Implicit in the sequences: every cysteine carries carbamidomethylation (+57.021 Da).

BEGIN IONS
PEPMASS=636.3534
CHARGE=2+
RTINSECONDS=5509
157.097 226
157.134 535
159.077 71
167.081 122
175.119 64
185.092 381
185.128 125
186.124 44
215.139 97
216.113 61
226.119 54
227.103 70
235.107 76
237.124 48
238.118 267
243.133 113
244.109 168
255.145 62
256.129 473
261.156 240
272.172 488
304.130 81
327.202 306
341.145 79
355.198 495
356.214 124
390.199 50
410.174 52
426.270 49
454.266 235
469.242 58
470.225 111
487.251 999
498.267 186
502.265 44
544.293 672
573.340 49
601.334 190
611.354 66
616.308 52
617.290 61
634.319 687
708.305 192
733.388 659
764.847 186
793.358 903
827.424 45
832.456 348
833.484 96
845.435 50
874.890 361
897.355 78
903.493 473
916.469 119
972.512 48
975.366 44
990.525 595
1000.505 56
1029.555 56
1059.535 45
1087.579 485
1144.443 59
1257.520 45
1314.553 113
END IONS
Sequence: AIPSAVVFPENK
Probability correct: 0.99
PTMs: none
Molecular formula: C59H94N14O17
Monoisotopic mass: 1270.6921 Da
Share of listed intensity explained: 65%
Bond coverage: 9 of 11
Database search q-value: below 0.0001
Protein match: D-lactate dehydrogenase (dld1, O67645)
Protein's organism: Aquifex aeolicus
Precursor neutral mass: 1270.692 Da
Fragment ions:
PS-CO internal: 157.10
a2: 157.13
SA internal: 159.08
PS-H2O internal: 167.08
PS internal: 185.09
b2: 185.13
PE internal: 227.10
PSA-H2O internal: 238.12
PSA internal: 256.13
y2: 261.16
PEN internal: 341.15
PSAV internal: 355.20
y3: 390.20
PSAVV internal: 454.27
y4-H2O: 469.24
y4-NH3: 470.23
y4: 487.25
y10++: 544.29
PSAVVF internal: 601.33
y5-H2O: 616.31
y5-NH3: 617.29
y5: 634.32
y6: 733.39
y7: 832.46
y8: 903.49
y9-H2O: 972.51
y9: 990.53
y10: 1087.58

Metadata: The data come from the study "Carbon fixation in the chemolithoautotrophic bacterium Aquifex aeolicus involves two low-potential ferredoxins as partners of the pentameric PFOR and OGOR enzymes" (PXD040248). The analysed material came from Aquifex aeolicus. Conditions of this sample: strain: VF5; material: cells; medium: SME mineral medium with thiosulfate under H2/CO2; time: late exponential phase; extract: total protein extract (5% SDS), S-Trap digestion. The protease used was trypsin. Which instrument and fragmentation? Q Exactive and HCD.